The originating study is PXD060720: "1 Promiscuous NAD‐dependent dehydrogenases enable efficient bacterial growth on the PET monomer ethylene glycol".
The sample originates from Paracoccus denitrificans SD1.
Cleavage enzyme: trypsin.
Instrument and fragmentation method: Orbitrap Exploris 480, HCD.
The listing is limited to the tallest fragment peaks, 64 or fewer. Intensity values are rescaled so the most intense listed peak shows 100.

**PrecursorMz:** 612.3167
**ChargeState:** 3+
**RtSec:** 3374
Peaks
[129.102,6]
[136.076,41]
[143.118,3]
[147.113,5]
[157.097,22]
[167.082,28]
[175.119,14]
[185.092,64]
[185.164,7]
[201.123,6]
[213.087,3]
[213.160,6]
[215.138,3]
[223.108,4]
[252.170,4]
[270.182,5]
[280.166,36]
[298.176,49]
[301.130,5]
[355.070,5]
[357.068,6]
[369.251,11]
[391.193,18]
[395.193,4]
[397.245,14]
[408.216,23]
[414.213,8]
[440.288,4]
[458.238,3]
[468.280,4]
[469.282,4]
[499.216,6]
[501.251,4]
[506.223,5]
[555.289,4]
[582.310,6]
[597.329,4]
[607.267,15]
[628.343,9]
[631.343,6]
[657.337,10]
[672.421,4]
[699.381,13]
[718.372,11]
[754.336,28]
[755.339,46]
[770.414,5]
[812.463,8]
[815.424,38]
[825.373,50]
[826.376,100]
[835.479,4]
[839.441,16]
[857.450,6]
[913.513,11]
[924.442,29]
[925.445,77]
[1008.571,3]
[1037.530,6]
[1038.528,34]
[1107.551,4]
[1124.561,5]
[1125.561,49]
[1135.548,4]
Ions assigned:
147.113 → y1
631.343 → y6
718.372 → y7
815.424 → y8
408.216 → y8^2+
301.130 → b2
414.213 → b3
501.251 → b4
657.337 → b6
770.414 → b7
857.450 → b8
129.102 → y1-H2O
201.123 → y2-NH3
582.310 → b5-H2O
839.441 → b8-H2O
136.076 → immonium Y
Assignment: YHLSVGISYPSAQDVAK
Estimated confidence: almost certain, 99%
PTMs: none | Chemical formula: C83H127N21O26 | Calculated monoisotopic mass: 1833.9261 Da | Explained intensity: 19% | Source protein: L,D-TPase catalytic domain-containing protein (Pden_2578, A1B571) | Residues: 97-113 | Species: Paracoccus denitrificans | Neutral mass: 1833.928 Da | Stretches of unproven order: Y1-H2, V5-G6, A12-A16